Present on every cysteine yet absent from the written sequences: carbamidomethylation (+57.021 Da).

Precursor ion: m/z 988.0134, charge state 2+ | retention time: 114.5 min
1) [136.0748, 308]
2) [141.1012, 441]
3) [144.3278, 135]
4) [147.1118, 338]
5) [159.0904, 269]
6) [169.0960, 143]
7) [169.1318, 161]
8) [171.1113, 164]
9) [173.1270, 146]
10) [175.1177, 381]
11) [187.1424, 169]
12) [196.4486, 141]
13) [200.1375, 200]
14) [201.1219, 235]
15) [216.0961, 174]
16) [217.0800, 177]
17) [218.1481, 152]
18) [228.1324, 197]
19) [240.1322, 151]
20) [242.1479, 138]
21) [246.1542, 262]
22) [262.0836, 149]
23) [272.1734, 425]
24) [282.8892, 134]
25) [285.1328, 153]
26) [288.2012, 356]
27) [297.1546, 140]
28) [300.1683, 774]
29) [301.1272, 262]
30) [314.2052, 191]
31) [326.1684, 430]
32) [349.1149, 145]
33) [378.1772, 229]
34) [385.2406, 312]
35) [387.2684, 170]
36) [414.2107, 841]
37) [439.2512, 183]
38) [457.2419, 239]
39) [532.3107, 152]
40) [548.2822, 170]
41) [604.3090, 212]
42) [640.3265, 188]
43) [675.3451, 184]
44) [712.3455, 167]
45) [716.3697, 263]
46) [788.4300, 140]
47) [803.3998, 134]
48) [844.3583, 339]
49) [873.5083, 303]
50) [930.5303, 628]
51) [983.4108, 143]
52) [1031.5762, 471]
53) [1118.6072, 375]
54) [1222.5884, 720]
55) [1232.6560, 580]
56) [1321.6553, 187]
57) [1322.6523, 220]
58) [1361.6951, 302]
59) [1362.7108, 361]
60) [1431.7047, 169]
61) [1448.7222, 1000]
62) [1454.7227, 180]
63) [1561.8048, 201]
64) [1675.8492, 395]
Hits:
1) IWNLSENSTGGSTQLVLR - secure
Modifications: none | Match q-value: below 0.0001 | Source protein: TBL1X/Y related 1b (tbl1xr1b, A0A671ULJ2) | Protein positions: 216-233 | Organism: Sparus aurata | Precursor neutral mass: 1974.012 Da
Marked peaks: 159.0904 (Imm-W) | 173.1270 (LS-28 internal) | 175.1177 (y1) | 200.1375 (NL-28 internal) | 201.1219 (LS internal) | 216.0961 (TGG internal) | 217.0800 (SE internal) | 228.1324 (NL internal) | 242.1479 (QL internal) | 272.1734 (a2) | 288.2012 (y2) | 300.1683 (b2) | 301.1272 (WN internal) | 387.2684 (y3) | 414.2107 (b3) | 873.5083 (y8) | 930.5303 (y9) | 1031.5762 (y10) | 1118.6072 (y11) | 1232.6560 (y12) | 1361.6951 (y13) | 1431.7047 (y14-17) | 1448.7222 (y14) | 1561.8048 (y15) | 1675.8492 (y16)

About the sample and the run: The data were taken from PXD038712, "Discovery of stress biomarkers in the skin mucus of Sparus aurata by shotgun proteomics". The biological source of the sample is Sparus aurata. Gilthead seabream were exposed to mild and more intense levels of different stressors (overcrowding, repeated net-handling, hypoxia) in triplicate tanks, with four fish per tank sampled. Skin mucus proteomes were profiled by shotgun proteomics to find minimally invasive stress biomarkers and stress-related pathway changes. Recorded for this sample: material: skin mucus; treatment: hypoxia. Digestion was done with trypsin. Instrument = Q Exactive.